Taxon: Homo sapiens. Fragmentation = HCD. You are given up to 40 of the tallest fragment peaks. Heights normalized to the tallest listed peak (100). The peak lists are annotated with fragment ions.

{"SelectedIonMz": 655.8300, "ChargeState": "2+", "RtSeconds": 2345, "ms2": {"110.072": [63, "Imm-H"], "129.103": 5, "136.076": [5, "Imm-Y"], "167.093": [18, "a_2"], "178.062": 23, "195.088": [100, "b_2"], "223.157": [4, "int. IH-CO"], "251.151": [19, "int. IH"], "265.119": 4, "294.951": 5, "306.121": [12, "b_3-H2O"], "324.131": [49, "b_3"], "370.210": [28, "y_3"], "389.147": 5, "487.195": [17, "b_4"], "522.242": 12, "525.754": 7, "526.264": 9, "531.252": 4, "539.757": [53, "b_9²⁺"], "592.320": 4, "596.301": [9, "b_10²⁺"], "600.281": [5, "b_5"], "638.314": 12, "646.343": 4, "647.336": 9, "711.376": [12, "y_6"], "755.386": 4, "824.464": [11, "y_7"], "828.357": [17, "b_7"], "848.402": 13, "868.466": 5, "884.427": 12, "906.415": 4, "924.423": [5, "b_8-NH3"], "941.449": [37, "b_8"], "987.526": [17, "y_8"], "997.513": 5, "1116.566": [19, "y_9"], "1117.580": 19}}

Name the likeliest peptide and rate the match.
GHEYINNIHLT - 0.99

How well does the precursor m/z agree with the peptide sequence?
Calculated m/z: 655.8280; error: +3.0 ppm.